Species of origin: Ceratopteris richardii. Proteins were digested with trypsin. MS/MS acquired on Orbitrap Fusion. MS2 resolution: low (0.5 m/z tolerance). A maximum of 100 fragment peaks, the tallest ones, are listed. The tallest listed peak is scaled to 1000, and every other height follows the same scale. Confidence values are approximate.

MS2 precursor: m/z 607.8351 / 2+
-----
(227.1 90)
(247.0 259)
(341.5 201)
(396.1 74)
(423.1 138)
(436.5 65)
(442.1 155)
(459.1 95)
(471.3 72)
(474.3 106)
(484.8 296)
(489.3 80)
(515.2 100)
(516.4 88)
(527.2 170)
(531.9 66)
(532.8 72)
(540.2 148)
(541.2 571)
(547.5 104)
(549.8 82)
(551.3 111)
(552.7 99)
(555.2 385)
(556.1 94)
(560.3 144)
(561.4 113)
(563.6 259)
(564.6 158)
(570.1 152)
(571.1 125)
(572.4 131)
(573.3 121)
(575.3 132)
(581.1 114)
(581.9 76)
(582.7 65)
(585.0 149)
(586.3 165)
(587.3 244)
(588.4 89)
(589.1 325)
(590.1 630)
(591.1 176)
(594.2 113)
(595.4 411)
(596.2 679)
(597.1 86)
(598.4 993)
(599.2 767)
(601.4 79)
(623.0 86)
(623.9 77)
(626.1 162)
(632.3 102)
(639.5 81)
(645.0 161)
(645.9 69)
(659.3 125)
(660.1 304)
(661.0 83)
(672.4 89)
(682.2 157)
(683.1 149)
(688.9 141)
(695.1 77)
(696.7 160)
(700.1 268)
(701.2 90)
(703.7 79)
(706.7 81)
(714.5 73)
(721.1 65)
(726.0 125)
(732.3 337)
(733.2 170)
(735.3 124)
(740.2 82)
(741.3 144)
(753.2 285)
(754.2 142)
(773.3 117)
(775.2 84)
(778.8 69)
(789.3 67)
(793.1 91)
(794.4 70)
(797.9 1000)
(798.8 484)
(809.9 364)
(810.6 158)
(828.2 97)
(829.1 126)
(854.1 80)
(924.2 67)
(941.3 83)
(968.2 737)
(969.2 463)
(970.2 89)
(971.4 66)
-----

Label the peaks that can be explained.
- 227.1: b2-NH3
- 247.0: y2
- 442.1: b4
- 474.3: y5
- 527.2: a5
- 541.2: b11++
- 555.2: b5
- 556.1: b5 M+1
- 589.1: y6
- 598.4: precursor-H2O++
- 626.1: b6
- 660.1: y7
- 661.0: y7 M+1
- 741.3: b7
- 773.3: y8
- 794.4: b8-H2O
- 968.2: b10
- 969.2: b10 M+1

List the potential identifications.
KDVVIADAGVLD (prob. 0.99)

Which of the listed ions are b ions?
b4, b5, b6, b7, b10 and b11.